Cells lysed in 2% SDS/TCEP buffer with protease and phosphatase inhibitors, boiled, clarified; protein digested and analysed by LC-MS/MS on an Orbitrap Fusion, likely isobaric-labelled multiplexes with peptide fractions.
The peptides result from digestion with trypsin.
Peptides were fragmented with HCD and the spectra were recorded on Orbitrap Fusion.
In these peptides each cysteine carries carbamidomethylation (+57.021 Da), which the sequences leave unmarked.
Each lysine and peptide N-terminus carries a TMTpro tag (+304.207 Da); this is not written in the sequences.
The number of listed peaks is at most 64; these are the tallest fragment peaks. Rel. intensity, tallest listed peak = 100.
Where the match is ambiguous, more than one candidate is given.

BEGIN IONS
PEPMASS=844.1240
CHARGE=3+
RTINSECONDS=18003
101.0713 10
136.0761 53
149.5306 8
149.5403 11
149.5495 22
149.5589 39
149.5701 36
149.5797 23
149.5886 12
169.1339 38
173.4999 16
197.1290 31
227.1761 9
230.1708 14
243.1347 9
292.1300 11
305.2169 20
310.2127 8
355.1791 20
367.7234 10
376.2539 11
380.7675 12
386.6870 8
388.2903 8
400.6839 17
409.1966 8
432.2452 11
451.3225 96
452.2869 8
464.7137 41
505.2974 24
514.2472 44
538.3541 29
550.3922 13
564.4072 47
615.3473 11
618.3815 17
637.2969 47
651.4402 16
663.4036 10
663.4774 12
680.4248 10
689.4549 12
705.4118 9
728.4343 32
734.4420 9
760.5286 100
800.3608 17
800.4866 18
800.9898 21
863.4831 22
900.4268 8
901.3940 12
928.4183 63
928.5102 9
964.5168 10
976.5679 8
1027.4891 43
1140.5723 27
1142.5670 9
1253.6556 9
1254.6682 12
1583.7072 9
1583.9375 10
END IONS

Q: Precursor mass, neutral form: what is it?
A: 2529.350 Da, where the mass equals 3 times (m/z − 1.00728).

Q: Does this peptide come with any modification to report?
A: Negative.

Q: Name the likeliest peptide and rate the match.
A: GDCYQVLIEDCIPVLK
Chance of being right: 99%
Not ruled out: nothing close

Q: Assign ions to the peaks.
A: immonium Q 101.0713 | immonium Y 136.0761 | intact tag 305.2169 | int IPV 310.2127 | y4 2+ 380.7675 | y1 451.3225 | y2 564.4072 | b3 637.2969 | y3 663.4774 | y4 760.5286 | b4 800.3608 | a5 900.4268 | b5 928.4183 | b6 1027.4891 | b7 1140.5723 | b8 1253.6556 | b8 13C 1254.6682

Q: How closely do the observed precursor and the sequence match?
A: Calculated m/z: 844.1229; error: +1.3 ppm.

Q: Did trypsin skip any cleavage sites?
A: Count: 0.